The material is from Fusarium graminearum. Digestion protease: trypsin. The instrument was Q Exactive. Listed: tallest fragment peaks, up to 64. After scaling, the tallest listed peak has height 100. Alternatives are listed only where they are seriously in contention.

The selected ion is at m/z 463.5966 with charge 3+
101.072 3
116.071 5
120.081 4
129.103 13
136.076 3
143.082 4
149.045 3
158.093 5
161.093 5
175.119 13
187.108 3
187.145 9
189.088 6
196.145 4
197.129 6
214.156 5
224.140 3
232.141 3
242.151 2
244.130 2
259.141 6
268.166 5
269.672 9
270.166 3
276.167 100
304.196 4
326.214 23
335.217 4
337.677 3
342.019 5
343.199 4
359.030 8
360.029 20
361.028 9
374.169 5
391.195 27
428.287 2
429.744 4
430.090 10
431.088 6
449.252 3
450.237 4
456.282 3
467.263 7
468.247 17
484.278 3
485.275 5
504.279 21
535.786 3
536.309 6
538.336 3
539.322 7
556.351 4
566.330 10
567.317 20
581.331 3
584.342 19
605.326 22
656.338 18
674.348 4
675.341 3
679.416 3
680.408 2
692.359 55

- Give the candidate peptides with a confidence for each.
    QLKDVISTIDTR	99%

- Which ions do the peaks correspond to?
  101.07: a1, 158.09: y1-17, 161.09: int(ST-28), 175.12: y1, 189.09: int(ST), 214.16: a2, 224.14: b2-18, 242.15: b2, 244.13: y4-17^2, 259.14: y2-17, 276.17: y2, 337.68: y6-18^2, 343.20: int(KDV), 374.17: y3-17, 391.20: y3, 456.28: int(LKDV), 467.26: b4-18, 468.25: b4-17, 485.28: b4, 504.28: y4, 556.35: a5, 566.33: b5-18, 567.32: b5-17, 584.34: b5, 605.33: y5, 674.35: y6-18, 679.42: b6-18, 692.36: y6

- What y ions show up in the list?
  y1, y2, y3, y4, y5 and y6.

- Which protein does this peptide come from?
  Adenylate kinase (ADK1, A0A2H3H241, Gibberella zeae), residues 10 to 21.